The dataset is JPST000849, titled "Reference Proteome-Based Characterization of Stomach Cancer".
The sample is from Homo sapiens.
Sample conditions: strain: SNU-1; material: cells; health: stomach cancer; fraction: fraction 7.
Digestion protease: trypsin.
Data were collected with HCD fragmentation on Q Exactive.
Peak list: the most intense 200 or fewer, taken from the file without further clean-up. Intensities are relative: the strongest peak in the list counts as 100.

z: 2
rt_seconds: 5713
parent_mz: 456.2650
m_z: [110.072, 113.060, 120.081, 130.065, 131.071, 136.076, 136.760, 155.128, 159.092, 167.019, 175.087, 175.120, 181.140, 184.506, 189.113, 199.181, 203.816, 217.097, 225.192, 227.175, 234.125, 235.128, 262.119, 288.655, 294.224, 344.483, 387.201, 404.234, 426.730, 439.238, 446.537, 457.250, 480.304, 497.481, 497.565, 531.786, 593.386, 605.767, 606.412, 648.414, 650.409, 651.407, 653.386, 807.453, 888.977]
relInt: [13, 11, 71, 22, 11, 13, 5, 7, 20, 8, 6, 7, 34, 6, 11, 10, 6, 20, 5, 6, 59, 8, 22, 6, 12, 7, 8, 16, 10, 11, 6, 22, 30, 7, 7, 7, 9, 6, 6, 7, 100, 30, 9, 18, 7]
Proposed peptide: NFGIWLR[Label:13C(6)]
Reliability: 0.99
Calculated monoisotopic mass: 910.5121 Da
Matched intensity: 55%
Bonds covered: 5 of 6
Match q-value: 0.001
Taxon: Homo sapiens
Order not fixed by the main ion series: N1-F2
Marked peaks: 120.081: immonium F, 159.092: immonium W, 181.140: y1+, 234.125: a2+, 235.128: a2+ iso1, 262.119: b2+, 294.224: y2+, 480.304: y3+, 593.386: y4+, 650.409: y5+, 651.407: y5+ iso1